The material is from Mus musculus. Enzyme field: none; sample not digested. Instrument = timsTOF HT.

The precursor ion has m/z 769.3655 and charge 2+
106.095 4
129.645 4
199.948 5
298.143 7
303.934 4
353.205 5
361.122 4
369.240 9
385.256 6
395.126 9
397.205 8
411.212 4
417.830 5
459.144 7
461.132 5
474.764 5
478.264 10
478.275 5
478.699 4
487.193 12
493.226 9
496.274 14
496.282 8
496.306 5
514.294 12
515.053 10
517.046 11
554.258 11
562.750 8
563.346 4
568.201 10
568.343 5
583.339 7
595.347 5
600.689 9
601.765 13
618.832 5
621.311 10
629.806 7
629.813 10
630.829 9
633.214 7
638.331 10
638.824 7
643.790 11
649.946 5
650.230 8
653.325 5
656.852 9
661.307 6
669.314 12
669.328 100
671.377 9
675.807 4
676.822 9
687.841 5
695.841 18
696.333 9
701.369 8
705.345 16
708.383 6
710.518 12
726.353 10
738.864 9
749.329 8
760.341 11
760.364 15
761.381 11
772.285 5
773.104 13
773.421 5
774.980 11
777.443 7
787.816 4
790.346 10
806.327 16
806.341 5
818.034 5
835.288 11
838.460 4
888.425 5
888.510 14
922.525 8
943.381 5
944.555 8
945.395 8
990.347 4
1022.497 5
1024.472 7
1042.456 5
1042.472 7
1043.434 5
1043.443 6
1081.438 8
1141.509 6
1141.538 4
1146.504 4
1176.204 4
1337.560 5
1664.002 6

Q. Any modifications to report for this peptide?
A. No.

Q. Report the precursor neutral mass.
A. Evaluating 2 × (m/z − 1.00728) gives 1536.716 Da.

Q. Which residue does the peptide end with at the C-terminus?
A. Residue: glutamate (E).

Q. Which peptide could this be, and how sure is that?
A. EAPVVVHRGSDENE
Posterior probability: 99%

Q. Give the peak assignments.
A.
mz,ion
650.230,y6
806.327,y7
943.381,y8
1042.456,y9
1141.509,y10
669.328,y12++
298.143,b3
397.205,b4
496.274,b5
595.347,b6
888.510,b8
638.824,b12++
695.841,b13++
562.750,y10-NH3++
696.333,y13-NH3++
478.264,b5-H2O
629.813,b12-H2O++
760.364,precursor-H2O++

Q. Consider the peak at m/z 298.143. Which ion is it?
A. m/z 298.143 represents b3, namely the first 3 residues (EAP), charge 1+.

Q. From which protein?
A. Barttin (Bsnd, Q8VIM4), residues 153 to 166.